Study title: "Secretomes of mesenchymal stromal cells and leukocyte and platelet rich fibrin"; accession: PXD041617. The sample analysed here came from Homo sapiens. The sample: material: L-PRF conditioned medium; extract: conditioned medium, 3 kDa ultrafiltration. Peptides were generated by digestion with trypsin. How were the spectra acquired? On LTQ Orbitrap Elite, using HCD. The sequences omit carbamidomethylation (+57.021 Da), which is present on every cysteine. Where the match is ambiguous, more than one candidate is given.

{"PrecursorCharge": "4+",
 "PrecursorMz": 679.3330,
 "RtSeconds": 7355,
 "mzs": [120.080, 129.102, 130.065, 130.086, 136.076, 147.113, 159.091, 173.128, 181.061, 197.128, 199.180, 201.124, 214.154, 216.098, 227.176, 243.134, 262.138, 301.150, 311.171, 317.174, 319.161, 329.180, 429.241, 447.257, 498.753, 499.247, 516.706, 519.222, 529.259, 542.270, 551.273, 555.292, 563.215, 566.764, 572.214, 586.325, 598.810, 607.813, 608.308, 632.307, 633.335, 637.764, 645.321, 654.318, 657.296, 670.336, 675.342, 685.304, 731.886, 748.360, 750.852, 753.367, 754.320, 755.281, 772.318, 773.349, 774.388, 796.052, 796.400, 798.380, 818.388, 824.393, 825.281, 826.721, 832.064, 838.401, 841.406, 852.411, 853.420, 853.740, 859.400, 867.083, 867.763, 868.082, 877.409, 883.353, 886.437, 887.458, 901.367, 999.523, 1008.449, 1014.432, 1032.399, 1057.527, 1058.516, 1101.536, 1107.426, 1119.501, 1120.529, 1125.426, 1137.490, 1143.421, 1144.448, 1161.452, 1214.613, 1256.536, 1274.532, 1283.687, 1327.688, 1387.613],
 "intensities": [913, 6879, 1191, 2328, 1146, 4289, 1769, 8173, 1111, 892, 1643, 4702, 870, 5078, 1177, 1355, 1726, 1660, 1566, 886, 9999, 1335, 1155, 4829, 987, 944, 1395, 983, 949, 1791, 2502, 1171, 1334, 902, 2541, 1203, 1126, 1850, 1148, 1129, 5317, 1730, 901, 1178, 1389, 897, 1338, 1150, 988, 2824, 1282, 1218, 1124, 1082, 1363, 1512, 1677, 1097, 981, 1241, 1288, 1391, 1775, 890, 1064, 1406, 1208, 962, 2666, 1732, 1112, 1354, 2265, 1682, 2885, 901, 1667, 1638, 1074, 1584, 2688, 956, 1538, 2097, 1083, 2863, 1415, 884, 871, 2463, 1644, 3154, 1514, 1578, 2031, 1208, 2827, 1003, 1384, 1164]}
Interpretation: ISQLTRMGPTELLIEMEDWKGDK, carrying an aluminium ion in place of three protons (+23.958 Da) at an undetermined site
Estimated confidence: good, 90%
Not ruled out: n/a
Species: Homo sapiens
Precursor neutral mass: 2713.303 Da
Fragment assignments:
m/z 319.161: y3
m/z 173.128: a2
m/z 129.102: y1-H2O
m/z 633.335: y5
m/z 216.098: internal SQ
m/z 447.257: y4
m/z 201.124: b2
m/z 147.113: y1
m/z 1143.421: y9-H2O
m/z 1274.532: y10
m/z 748.360: y6
m/z 1008.449: y17++
m/z 572.214: y9-H2O++
m/z 130.086: y1-NH3
m/z 867.763: y22+++
m/z 1214.613: b11
m/z 607.813: b11++
m/z 159.091: immonium W
m/z 637.764: y10++
m/z 262.138: y2
m/z 301.150: y3-H2O
m/z 199.180: internal LL-CO
m/z 1161.452: y9
m/z 311.171: b3-H2O
m/z 1032.399: y8
m/z 516.706: y8++
m/z 1327.688: b12
m/z 243.134: internal EL
m/z 329.180: b3
m/z 818.388: b21+++
m/z 750.852: y12++
m/z 1256.536: y10-H2O
m/z 227.176: internal LL
m/z 1387.613: y11
m/z 429.241: y4-H2O
m/z 685.304: y11-H2O++
m/z 598.810: b11-H2O++
m/z 796.052: y20+++
m/z 901.367: y7
m/z 883.353: y7-H2O
m/z 317.174: y5++